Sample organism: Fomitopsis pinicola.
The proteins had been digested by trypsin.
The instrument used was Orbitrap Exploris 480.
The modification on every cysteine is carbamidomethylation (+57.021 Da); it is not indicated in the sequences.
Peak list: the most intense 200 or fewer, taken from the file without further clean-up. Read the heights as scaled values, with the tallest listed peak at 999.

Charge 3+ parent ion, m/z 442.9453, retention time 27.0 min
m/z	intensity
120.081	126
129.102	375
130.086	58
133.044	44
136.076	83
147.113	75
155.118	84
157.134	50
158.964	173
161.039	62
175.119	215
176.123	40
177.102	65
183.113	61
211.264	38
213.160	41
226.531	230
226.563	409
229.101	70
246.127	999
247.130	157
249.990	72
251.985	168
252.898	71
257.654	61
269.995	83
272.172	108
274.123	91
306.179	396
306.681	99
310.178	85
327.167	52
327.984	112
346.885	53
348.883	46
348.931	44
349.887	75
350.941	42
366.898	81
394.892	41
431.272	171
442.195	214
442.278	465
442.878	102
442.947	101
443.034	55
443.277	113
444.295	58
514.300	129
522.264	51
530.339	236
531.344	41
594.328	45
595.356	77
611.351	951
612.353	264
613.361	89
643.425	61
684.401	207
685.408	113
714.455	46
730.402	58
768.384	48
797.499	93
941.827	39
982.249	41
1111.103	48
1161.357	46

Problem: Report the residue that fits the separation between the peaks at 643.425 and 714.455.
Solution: The difference is 71.030, which corresponds to alanine (A), residue mass 71.037.

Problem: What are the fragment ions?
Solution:
175.119 → y1
176.123 → y1 isotope
431.272 → y3
442.947 → p^3+
530.339 → y4
531.344 → y4 isotope
595.356 → b5-H2O
643.425 → y5
684.401 → b6
685.408 → b6 isotope
714.455 → y6

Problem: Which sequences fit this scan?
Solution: IRELTALVQKR
Reliability: near certain, 99%

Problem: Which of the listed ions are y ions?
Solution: y1, y3, y4, y5 and y6.

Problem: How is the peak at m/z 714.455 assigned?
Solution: That's y6 at m/z 714.455, in other words the last 6 residues (ALVQKR), charge 1+.

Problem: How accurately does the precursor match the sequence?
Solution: Theoretical m/z = 442.9454, thus error = -0.2 ppm.